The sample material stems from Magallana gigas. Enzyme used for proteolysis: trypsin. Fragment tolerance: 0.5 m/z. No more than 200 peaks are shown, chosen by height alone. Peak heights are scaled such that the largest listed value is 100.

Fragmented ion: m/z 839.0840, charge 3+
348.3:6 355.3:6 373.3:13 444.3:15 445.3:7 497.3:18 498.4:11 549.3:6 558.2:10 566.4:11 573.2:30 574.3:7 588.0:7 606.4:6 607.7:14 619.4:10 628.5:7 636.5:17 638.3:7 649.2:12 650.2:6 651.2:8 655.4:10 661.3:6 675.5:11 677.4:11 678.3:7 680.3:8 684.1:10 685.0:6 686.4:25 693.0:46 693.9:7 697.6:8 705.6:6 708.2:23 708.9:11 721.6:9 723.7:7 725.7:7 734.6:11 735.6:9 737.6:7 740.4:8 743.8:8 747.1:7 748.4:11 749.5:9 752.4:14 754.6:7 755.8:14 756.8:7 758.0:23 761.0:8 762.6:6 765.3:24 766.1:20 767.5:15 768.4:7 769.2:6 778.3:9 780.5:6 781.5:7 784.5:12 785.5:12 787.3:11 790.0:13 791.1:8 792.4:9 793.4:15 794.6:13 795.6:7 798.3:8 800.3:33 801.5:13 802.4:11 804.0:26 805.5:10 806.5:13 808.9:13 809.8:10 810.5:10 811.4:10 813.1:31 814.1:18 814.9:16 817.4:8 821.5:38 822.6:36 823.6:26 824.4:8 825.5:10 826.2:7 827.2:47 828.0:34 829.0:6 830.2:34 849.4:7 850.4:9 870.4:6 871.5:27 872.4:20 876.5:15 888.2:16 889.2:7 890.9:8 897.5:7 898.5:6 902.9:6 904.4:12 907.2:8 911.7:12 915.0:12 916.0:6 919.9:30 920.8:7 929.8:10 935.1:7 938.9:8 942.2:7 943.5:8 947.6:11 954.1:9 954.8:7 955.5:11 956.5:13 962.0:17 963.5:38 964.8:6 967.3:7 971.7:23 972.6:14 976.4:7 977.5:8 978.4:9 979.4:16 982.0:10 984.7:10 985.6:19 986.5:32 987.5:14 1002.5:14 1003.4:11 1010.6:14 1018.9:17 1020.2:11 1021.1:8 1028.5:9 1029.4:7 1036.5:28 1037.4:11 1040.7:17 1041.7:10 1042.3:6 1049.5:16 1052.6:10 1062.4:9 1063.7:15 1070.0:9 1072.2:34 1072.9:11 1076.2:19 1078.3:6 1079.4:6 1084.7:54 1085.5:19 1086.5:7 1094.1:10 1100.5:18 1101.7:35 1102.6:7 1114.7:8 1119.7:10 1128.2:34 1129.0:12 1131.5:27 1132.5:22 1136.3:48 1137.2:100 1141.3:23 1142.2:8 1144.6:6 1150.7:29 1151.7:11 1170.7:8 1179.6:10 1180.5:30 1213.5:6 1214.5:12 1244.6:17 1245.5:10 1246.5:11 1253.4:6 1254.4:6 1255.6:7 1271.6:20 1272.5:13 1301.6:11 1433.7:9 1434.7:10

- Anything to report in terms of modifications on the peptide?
  No, there is none to report.

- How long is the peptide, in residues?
  23 residues long.

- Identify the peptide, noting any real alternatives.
  - AYISNKPDIELGNNDANLEAEPK [99%]

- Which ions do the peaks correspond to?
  [(355.3, "y3-18"), (549.3, "b5"), (566.4, "b10^2"), (573.2, "y5"), (574.3, "y5 iso1"), (636.5, "y12^2"), (686.4, "y6"), (693.0, "y13^2"), (800.3, "y7"), (801.5, "y7 iso1"), (871.5, "y8 or y16^2"), (919.9, "y17^2"), (986.5, "y9"), (987.5, "y9 iso1"), (1002.5, "b9"), (1003.4, "b9 iso1"), (1036.5, "b19^2"), (1072.2, "b20^2"), (1084.7, "y20^2"), (1100.5, "y10"), (1131.5, "b10"), (1132.5, "b10 iso1"), (1136.3, "b21^2"), (1141.3, "y21^2"), (1214.5, "y11"), (1244.6, "b11"), (1245.5, "b11 iso1"), (1271.6, "y12"), (1272.5, "y12 iso1"), (1301.6, "b12")]